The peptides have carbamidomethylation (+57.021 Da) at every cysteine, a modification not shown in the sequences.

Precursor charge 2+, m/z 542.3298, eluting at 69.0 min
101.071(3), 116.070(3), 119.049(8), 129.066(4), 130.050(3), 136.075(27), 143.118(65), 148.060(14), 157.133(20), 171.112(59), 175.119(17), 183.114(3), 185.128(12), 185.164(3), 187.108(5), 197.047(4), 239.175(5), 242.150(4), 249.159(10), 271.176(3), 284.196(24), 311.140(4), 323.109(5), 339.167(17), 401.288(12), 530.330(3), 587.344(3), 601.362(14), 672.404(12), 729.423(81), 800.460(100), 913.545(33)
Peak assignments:
y1: 175.119
y3: 401.288
y4: 530.330
y5: 601.362
y6: 672.404
y7: 729.423
y8: 800.460
y9: 913.545
b2: 171.112
b3: 284.196
y2-NH3: 271.176
a2: 143.118
int AG-CO: 101.071
int AG: 129.066
int IA-CO: 157.133
int IA: 185.128
int IAG: 242.150
ID: AVIAGAAELLR - 0.99
Formula: C48H86N14O14; Calculated monoisotopic mass: 1082.6448 Da; Mass error: +0.2 ppm; Intensity explained: 80%; Backbone bonds with an ion: 8 of 10; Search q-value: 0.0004

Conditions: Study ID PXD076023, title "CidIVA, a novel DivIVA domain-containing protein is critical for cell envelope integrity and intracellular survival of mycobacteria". Sample conditions: organism: Mycobacterium smegmatis; material: cell lysate immunoprecipitate; treatment: anti-FLAG pull-down; time: 12 h growth. Proteins were cut into peptides with trypsin. Fragmentation was carried out by HCD, with orbitrap as the instrument.